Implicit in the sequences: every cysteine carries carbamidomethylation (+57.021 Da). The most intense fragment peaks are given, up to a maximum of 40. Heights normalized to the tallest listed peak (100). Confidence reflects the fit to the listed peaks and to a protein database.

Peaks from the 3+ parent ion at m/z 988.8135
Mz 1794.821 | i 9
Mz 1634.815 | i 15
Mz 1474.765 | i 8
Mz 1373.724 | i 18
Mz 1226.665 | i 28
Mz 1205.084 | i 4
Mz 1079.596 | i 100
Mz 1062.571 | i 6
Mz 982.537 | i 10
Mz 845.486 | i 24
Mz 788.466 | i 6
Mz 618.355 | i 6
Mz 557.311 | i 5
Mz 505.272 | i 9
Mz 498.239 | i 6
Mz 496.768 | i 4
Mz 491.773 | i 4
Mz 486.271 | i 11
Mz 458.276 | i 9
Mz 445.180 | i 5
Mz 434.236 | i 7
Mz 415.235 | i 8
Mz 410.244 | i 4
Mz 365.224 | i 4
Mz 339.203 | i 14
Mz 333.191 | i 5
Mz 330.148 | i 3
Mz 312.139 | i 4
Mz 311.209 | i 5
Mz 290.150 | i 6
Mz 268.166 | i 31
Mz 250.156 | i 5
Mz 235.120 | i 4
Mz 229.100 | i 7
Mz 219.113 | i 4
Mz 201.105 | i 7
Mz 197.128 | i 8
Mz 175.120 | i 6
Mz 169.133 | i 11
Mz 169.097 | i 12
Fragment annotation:
175.12  y1 +R
333.19  y3 +GT
434.24  y4 +T
505.27  y5 +A
618.36  y6 +I
788.47  y8 +GI
845.49  y9 +G
982.54  y10 +H
491.77  y10(2+)
1079.60  y11 +P
1226.67  y12 +F
1373.72  y13 +F
1474.77  y14 +T
1634.82  y15 +C
1794.82  y16 +C
169.10  b2 +AP
268.17  b3 +V
339.20  b4 +A
486.27  b5 +F
557.31  b6 +A
1062.57  y11-NH3
250.16  b3-H2O
311.21  a4
458.28  a5
169.13  internal PV-CO
197.13  internal PV
201.11  internal PM-CO
219.11  internal AF
229.10  internal PM
235.12  internal PH
290.15  internal AFA
312.14  internal PMT-H2O
330.15  internal PMT
415.24  internal PVAF
Best match: APVAFAPMTNGLCCTFFPHGGIIATGTR (confidence 0.99)
Mods: only the fixed ones
Molecular formula: C132H202N36O36S3
Calculated monoisotopic mass: 2963.4245 Da
Precursor error: -2.0 ppm
Species: Mus musculus
Stretches of unproven order: A1-P2, P7-L12, G21-I22, G26-T27

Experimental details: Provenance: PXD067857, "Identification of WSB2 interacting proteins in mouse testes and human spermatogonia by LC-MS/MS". Organisms in this study: Homo sapiens and Mus musculus. Recorded for this sample: material: testis lysate; treatment: anti-WSB2 pull-down. Enzyme: trypsin. Measured on Orbitrap Fusion Lumos. Note that fragments of known charge are reported as if singly charged.